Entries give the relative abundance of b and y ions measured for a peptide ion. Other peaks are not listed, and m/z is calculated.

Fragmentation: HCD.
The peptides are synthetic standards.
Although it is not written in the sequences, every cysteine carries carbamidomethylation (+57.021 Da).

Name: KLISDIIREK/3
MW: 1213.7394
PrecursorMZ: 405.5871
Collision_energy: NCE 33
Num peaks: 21
147.113 5 y1
242.186 4 b2
273.174 3 y4²⁺
276.155 2 y2
329.716 12 y5²⁺
355.270 4 b3
387.229 4 y6²⁺
430.745 14 y7²⁺
432.257 25 y3
442.302 2 b4
470.303 1 b8²⁺
487.287 10 y8²⁺
534.824 1 b9²⁺
543.830 5 y9²⁺
545.341 59 y4
557.329 16 b5
658.425 30 y5
670.413 2 b6
773.452 27 y6
860.484 100 y7
973.568 10 y8

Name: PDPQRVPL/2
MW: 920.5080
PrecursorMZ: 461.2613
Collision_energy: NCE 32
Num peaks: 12
213.087 24 b2
229.155 17 y2
297.653 3 b5²⁺
347.188 2 b6²⁺
355.221 39 y6²⁺
395.714 1 b7²⁺
484.324 4 y4
594.299 4 b5
612.383 11 y5
693.368 5 b6
709.436 100 y6
824.462 13 y7

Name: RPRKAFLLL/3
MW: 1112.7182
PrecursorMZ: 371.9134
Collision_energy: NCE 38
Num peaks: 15
132.102 100 y1
205.635 6 b3²⁺
245.186 11 y2
254.161 12 b2
269.682 17 b4²⁺
305.201 26 b5²⁺
378.735 78 b6²⁺
410.262 15 b3
435.277 61 b7²⁺
479.316 3 y8²⁺
491.819 8 b8²⁺
538.357 2 b4
609.394 13 b5
756.463 30 b6
869.547 7 b7

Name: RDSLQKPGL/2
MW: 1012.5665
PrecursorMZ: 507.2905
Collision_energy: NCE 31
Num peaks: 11
132.102 5 y1
189.123 3 y2
272.135 4 b2
286.176 89 y3
359.167 1 b3
413.233 16 b7²⁺
414.271 7 y4
441.743 4 b8²⁺
472.251 10 b4
600.310 28 b5
728.405 100 b6

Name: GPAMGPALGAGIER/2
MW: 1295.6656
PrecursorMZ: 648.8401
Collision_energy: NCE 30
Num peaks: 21
155.081 26 b2
175.119 6 y1
226.119 69 b3
304.162 3 y2
357.159 16 b4
414.181 14 b5
442.253 17 y9²⁺
470.764 5 y10²⁺
474.267 7 y4
536.284 6 y11²⁺
545.304 6 y5
582.270 3 b7
602.326 44 y6
620.329 8 y13²⁺
695.354 6 b8
715.410 16 y7
786.447 7 y8
883.500 75 y9
940.521 100 y10
1071.562 25 y11
1142.599 14 y12

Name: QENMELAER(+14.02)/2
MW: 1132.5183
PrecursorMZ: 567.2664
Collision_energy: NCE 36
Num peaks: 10
189.135 86 y1
258.108 18 b2
318.177 20 y2
372.151 4 b3
389.214 75 y3
502.298 100 y4
631.341 92 y5
762.381 41 y6
876.424 70 y7
1005.467 17 y8

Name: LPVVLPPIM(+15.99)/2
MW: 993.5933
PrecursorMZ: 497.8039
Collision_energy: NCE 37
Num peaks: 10
166.053 100 y1
211.144 24 b2
279.137 8 y2
310.213 29 b3
376.190 10 y3
409.281 48 b4
473.243 33 y4
522.365 51 b5
619.418 17 b6
716.471 4 b7

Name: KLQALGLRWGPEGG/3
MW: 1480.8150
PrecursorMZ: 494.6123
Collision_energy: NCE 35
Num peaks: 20
133.061 100 y2
242.186 10 b2
262.103 1 y3
359.156 7 y4
370.245 10 b3
416.178 2 y5
440.790 16 b8²⁺
441.282 30 b4
533.830 3 b9²⁺
554.366 7 b5
562.340 96 b10²⁺
610.867 7 b11²⁺
611.388 10 b6
675.388 25 b12²⁺
703.899 3 b13²⁺
724.472 2 b7
758.358 4 y7
880.573 2 b8
928.464 3 y9
1123.673 2 b10

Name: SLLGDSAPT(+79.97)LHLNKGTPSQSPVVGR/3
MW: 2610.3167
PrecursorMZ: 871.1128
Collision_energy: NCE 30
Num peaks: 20
175.119 20 y1
201.123 100 b2
314.207 27 b3
463.756 23 y9²⁺
486.256 19 b5
527.330 13 y5
614.362 20 y6
788.931 25 y15²⁺
829.453 17 y8
843.417 37 b16²⁺
845.473 29 y16²⁺
926.505 82 y9
984.507 33 y18²⁺
1020.025 25 y19²⁺
1027.553 15 y10
1063.541 48 y20²⁺
1084.575 35 y11
1121.055 18 y21²⁺
1149.566 47 y22²⁺
1206.108 25 y23²⁺

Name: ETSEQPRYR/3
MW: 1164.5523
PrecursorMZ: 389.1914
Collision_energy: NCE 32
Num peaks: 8
175.119 17 y1
296.172 21 y4²⁺
338.182 6 y2
360.201 30 y5²⁺
424.722 29 y6²⁺
468.238 100 y7²⁺
518.762 13 y8²⁺
591.336 4 y4

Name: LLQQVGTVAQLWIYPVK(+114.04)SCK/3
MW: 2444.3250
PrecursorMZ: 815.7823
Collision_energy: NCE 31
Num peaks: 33
147.113 2 y1
227.175 11 b2
307.143 3 y2
355.234 13 b3
368.195 2 y5²⁺
394.175 10 y3
416.721 17 y6²⁺
483.293 12 b4
498.253 15 y7²⁺
554.795 2 y8²⁺
582.361 16 b5
636.313 15 y4
639.382 2 b6
647.834 4 y9²⁺
735.382 5 y5
740.430 5 b7
768.406 1 y11²⁺
803.924 1 y12²⁺
832.435 100 y6
839.499 7 b8
910.536 6 b9
932.493 7 y15²⁺
982.027 4 y16²⁺
995.498 83 y7
1038.594 12 b10
1046.056 2 y17²⁺
1108.582 41 y8
1151.678 14 b11
1294.661 28 y9
1337.758 2 b12
1407.745 8 y10
1535.804 3 y11
1606.841 2 y12

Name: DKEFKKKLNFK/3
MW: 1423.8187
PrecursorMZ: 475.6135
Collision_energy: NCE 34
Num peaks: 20
147.113 100 y1
244.129 21 b2
294.181 27 y2
325.205 8 y5²⁺
373.172 13 b3
389.253 15 y6²⁺
408.224 15 y3
452.766 4 b7²⁺
453.300 8 y7²⁺
509.308 6 b8²⁺
521.308 42 y4
526.834 40 y8²⁺
566.330 6 b9²⁺
591.356 73 y9²⁺
639.864 13 b10²⁺
648.335 6 b5
649.403 42 y5
655.403 25 y10²⁺
777.498 23 y6
905.593 4 y7

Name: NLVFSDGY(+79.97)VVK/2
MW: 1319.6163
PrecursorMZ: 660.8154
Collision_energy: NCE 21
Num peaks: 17
147.113 4 y1
228.134 45 b2
246.181 1 y2
327.203 60 b3
345.250 1 y3
474.271 8 b4
497.718 2 y8²⁺
547.252 11 y9²⁺
561.303 2 b5
603.794 3 y10²⁺
645.301 5 y5
676.330 1 b6
760.328 7 y6
847.360 28 y7
994.428 100 y8
1093.497 49 y9
1174.518 2 b10

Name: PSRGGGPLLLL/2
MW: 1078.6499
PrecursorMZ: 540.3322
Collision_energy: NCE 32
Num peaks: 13
132.102 3 y1
245.186 25 y2
256.632 2 b6²⁺
305.159 9 b7²⁺
341.193 1 b3
361.701 47 b8²⁺
418.243 43 b9²⁺
474.785 3 b10²⁺
512.258 4 b6
609.310 1 b7
722.394 68 b8
835.478 100 b9
948.562 8 b10